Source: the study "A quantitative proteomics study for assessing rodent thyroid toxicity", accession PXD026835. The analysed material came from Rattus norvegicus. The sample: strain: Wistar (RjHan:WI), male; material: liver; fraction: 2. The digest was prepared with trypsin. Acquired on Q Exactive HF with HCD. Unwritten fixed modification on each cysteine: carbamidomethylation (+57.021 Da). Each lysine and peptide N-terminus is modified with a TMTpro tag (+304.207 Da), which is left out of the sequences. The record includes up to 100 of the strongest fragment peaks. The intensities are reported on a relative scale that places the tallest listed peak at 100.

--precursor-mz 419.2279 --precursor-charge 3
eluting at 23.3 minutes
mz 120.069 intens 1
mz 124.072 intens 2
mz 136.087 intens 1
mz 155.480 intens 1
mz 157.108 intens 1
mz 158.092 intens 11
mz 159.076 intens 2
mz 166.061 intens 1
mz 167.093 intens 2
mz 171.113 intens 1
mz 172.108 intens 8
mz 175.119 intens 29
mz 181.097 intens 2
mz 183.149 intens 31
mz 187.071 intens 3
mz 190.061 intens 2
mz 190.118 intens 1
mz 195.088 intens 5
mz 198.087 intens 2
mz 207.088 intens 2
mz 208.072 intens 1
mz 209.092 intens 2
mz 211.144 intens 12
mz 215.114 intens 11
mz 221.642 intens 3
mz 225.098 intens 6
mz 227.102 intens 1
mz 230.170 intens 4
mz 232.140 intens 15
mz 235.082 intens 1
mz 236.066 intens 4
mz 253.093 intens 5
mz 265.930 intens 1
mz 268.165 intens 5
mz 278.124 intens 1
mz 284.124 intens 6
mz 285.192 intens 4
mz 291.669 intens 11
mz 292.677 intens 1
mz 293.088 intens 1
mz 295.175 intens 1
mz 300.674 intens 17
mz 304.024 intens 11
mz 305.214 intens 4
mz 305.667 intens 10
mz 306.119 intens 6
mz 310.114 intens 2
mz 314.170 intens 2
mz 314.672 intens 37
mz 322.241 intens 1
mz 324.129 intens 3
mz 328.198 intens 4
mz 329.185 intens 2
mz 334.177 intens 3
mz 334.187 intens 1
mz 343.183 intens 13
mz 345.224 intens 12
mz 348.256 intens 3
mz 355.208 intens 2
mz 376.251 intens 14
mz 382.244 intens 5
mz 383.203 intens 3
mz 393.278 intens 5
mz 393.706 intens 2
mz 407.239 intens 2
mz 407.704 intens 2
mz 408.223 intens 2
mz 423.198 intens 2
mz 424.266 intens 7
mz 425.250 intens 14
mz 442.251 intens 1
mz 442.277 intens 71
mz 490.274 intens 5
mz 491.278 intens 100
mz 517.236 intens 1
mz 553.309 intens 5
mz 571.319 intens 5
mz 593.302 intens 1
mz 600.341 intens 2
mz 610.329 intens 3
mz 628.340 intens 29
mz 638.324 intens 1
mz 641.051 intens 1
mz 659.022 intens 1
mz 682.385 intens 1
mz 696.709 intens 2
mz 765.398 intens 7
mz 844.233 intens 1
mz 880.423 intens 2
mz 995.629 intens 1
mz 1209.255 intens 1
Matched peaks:
ion	m/z
y1 +R	175.119
y2 +G	232.140
y3 +I	345.224
y4 +P	442.277
y4 2+	221.642
y5 +E	571.319
y7 +HG	765.398
y7 2+	383.203
y8 +D	880.423
b1 +A	376.251
b2 +D	491.278
b3 +H	628.340
b3 2+	314.672
b4 2+ +G	343.183
b5 2+ +E	407.704
y1-H2O	157.108
y1-NH3	158.092
y2-NH3	215.114
y3-NH3	328.198
y4-H2O	424.266
y4-NH3	425.250
y5-H2O	553.309
b3-H2O	610.329
b3-H2O 2+	305.667
b4-H2O 2+	334.177
a1	348.256
a3	600.341
int. GE-CO	159.076
int. HG-CO	167.093
int. IG	171.113
int. PI-CO	183.149
int. GE	187.071
int. HG	195.088
int. EP-H2O	209.092
int. PI	211.144
int. DH-CO	225.098
int. EP	227.102
int. DH	253.093
int. PIG	268.165
int. GEP	284.124
int. HGE-H2O	306.119
int. DHG	310.114
int. HGE	324.129
tag ion	305.214
Top hit: ADHGEPIGR - 99%
PTMs: only the fixed ones
Precursor error: -1.8 ppm
Backbone bonds with an ion: 8 of 8
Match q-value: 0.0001
Precursor neutral mass: 1254.662 Da